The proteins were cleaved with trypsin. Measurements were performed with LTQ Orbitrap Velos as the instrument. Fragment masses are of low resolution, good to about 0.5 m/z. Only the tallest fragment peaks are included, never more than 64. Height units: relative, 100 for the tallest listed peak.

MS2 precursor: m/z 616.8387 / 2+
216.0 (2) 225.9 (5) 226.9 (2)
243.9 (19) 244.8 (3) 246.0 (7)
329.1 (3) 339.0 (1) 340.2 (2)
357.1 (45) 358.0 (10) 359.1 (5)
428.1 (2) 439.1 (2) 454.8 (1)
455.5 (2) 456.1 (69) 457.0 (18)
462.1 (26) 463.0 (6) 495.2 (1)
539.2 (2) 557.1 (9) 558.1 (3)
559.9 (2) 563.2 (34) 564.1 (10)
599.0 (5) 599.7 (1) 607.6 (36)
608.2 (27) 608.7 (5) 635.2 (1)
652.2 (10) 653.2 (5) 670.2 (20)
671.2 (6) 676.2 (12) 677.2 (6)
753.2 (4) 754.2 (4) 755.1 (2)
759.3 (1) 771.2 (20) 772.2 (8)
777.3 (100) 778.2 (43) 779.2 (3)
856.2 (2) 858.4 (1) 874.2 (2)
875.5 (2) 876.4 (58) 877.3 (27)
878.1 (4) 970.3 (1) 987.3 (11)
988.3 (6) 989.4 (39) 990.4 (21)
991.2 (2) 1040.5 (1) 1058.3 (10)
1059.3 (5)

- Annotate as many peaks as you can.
  216.0 a2 | 225.9 b2-H2O | 243.9 b2 | 246.0 y2 | 329.1 a3 | 357.1 b3 | 358.0 b3+i | 359.1 y3 | 428.1 a4 | 439.1 b4-NH3 | 456.1 b4 | 457.0 b4+i | 462.1 y4 | 463.0 y4+i | 539.2 b5-H2O | 557.1 b5 | 558.1 b5+i | 563.2 y5 | 564.1 y5+i | 607.6 precursor-H2O²⁺ | 652.2 b6-H2O | 670.2 b6 | 671.2 b6+i | 676.2 y6 | 677.2 y6+i | 753.2 b7-H2O | 771.2 b7 | 772.2 b7+i | 777.3 y7 | 778.2 y7+i | 856.2 b8-H2O | 858.4 y8-H2O | 874.2 b8 | 876.4 y8 | 877.3 y8+i | 987.3 b9 | 988.3 b9+i | 989.4 y9 | 990.4 y9+i | 1058.3 b10 | 1059.3 b10+i

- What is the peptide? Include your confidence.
  NELVTLTCLAR, very high

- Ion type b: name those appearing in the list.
  b2, b3, b4, b5, b6, b7, b8, b9 and b10.

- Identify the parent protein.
  Immunoglobulin alpha-2 heavy chain (P0DOX2), residues 345 to 355 (shared; other genes: 2).

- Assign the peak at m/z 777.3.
  The ion observed at m/z 777.3 is y7. It represents the last 7 residues (TLTCLAR), charge 1+.